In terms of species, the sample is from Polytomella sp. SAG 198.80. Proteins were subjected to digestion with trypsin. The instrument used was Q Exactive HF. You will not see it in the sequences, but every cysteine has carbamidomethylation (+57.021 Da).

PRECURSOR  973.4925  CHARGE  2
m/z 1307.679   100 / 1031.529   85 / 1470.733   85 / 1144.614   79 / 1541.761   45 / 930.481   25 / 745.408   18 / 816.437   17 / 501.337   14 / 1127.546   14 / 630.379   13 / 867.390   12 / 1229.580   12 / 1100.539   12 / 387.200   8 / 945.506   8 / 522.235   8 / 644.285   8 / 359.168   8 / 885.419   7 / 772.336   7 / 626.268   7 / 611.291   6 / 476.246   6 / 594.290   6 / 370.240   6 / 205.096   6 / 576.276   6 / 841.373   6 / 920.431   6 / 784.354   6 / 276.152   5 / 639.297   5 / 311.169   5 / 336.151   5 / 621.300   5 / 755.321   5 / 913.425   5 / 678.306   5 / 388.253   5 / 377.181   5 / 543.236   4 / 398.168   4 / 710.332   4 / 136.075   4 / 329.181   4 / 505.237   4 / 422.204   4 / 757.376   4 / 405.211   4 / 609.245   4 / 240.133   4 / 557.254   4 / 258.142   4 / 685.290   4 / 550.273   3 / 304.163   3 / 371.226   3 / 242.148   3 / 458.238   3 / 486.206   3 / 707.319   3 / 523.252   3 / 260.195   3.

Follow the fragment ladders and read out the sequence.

Converting the precursor at m/z 973.4925 (2+) to neutral mass gives 1944.970 Da.

With water plus a proton (19.018) as the starting point, the y ladder from the C-terminus reads:
y2 260.195: +241.177 = a gap consistent with K + L/I
y3 388.253: +128.058 = Q
y4 501.337: +113.084 = L/I
y5 630.379: +129.042 = E
y6 745.408: +115.029 = D
y7 816.437: +71.029 = A
y8 930.481: +114.044 = N
y9 1031.529: +101.048 = T
y10 1144.614: +113.085 = L/I
y11 1307.679: +163.065 = Y
y12 1470.733: +163.054 = Y
y13 1541.761: +71.028 = A
From: last y ion; to: whole peptide (MH+); difference: 404.22 = a gap, left open

b ions in order from the N-terminus, measured from a proton (1.007):
b2 205.096: +204.089 = a gap consistent with F + G
b3 304.163: +99.067 = V
b4 405.211: +101.048 = T
b5 476.246: +71.035 = A

That gives <gap 204.089>VTAYYLTNADELQ<gap 241.177>; these steps do not settle the rest. Read L as L or I.

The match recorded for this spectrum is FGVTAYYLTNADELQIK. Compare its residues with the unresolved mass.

FG accounts for the 204.089 gap (calc. 204.090).
IK accounts for the 241.177 gap (calc. 241.179).
Whole peptide: calculated 1944.983 Da, measured 1944.970.

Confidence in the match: firm, 99%
Interpreted peaks: y11 1307.679, y9 1031.529, y12 1470.733, y10 1144.614, y13 1541.761, y8 930.481, y6 745.408, y7 816.437, y4 501.337, y5 630.379, b4-H2O 387.200, b5 476.246, y3-H2O 370.240, b2 205.096, b7-H2O 784.354, LTN-H2O internal 311.169, TAY internal 336.151, b6-H2O 621.300, y3 388.253, AYY internal 398.168, imm(Y) 136.075, LTN internal 329.181, b4 405.211, GVT-H2O internal 240.133, GVT internal 258.142, b3 304.163, y3-NH3 371.226, LQ internal 242.148, b5-H2O 458.238, y2 260.195